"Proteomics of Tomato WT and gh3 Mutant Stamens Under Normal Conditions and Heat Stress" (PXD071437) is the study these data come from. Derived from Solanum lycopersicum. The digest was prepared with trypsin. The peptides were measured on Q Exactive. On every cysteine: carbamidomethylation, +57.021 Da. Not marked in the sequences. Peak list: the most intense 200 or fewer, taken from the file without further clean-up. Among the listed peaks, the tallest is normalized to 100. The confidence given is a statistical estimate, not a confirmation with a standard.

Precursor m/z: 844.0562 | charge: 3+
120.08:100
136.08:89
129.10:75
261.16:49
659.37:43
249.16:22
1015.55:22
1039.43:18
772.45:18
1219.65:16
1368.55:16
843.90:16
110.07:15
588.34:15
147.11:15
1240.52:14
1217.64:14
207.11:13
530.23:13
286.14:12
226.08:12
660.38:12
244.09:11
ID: YIDMHTDYSGQGFDQLADVINK
Conf.: probable
Mods: none
Monoisotopic mass: 2529.1482 Da
Precursor error: -0.6 ppm
Share of listed intensity explained: 87%
Bond coverage: 9 of 21
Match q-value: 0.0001
Taxon: Solanum lycopersicum
Precursor neutral mass: 2529.147 Da
Peaks accounted for: 110.07 -> immonium H; 120.08 -> immonium F; 129.10 -> y1-H2O; 136.08 -> immonium Y; 147.11 -> y1; 244.09 -> int DQ; 249.16 -> a2; 261.16 -> y2; 286.14 -> int ADV; 588.34 -> y5; 659.37 -> y6; 660.38 -> y6 isotope; 772.45 -> y7; 1015.55 -> y9; 1039.43 -> b8; 1219.65 -> y11; 1368.55 -> b12